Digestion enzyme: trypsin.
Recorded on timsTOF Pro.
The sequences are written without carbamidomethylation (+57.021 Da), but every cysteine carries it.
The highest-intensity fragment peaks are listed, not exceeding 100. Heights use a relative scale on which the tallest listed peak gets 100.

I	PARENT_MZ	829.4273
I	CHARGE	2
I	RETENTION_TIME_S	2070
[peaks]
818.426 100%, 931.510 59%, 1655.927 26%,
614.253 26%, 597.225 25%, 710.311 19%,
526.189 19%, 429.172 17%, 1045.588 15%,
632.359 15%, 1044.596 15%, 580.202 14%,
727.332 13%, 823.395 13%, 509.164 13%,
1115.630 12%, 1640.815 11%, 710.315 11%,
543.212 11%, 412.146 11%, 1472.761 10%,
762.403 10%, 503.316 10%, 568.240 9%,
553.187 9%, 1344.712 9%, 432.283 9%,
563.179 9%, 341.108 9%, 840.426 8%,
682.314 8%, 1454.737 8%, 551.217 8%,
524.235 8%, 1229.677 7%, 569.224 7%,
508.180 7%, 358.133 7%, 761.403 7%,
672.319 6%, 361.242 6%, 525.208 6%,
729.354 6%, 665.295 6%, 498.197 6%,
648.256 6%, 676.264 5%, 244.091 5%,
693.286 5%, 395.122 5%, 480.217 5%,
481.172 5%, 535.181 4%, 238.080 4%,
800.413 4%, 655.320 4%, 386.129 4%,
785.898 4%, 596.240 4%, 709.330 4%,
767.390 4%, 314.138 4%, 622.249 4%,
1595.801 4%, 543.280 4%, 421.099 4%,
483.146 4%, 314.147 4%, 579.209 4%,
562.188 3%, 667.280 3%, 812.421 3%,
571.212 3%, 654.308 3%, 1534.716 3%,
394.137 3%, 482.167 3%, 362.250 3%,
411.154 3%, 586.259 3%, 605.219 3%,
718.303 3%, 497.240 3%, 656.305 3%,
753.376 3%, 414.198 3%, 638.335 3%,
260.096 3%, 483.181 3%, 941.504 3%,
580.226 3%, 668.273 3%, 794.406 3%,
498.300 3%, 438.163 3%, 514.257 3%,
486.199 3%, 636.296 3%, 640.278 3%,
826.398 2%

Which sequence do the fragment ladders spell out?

Precursor (2+) at m/z 829.4273: neutral mass 1656.840 Da.

We read the y series from the C-terminus, starting from water plus a proton (19.018):
y(n) 361.242: +342.224 = a gap (residues unknown)
y(n) 432.283: +71.041 = A
y(n) 503.316: +71.033 = A
y(n) 632.359: +129.043 = E
y(n) 761.403: +129.044 = E
y(n) 818.426: +57.023 = G
y(n) 931.510: +113.084 = L/I
y(n) 1044.596: +113.086 = L/I
y(n) 1115.630: +71.034 = A
y(n) 1229.677: +114.047 = N
y(n) 1344.712: +115.035 = D
y(n) 1472.761: +128.049 = Q
Gap from the last y ion to MH+: 185.09 = a mass that would fit A + N, or G + Q

b series, N-terminal residue first, counted from a proton (1.007):
b(n) 314.147: +313.140 = a gap (residues unknown)
b(n) 429.172: +115.025 = D
b(n) 543.212: +114.040 = N
b(n) 614.253: +71.041 = A
b(n) 727.332: +113.079 = L/I
b(n) 840.426: +113.094 = L/I

These singly charged ions give only part of the sequence: {185.09}QDNALLGEEAA{342.224}. Leu and Ile weigh the same, so both are written L.

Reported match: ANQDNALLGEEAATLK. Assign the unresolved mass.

185.09: AN, 185.080 by calculation
342.224: TLK, 342.227 by calculation
Total: 1656.832 Da calculated, 1656.840 Da from the precursor.

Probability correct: 99%
Annotated peaks: 244.091 int QD, 314.147 b3, 358.133 int NQD, 361.242 y3, 412.146 b4-NH3, 414.198 int DNAL, 429.172 b4, 432.283 y4, 503.316 y5, 525.208 b5-H2O, 526.189 b5-NH3, 543.212 b5, 586.259 a6, 596.240 b6-H2O, 597.225 b6-NH3, 614.253 b6, 632.359 y6, 709.330 b7-H2O, 710.311 b7-NH3, 727.332 b7, 761.403 y7, 800.413 y8-H2O, 812.421 a8, 818.426 y8, 823.395 b8-NH3, 840.426 b8, 931.510 y9, 1044.596 y10, 1115.630 y11, 1229.677 y12, 1344.712 y13, 1454.737 y14-H2O, 1472.761 y14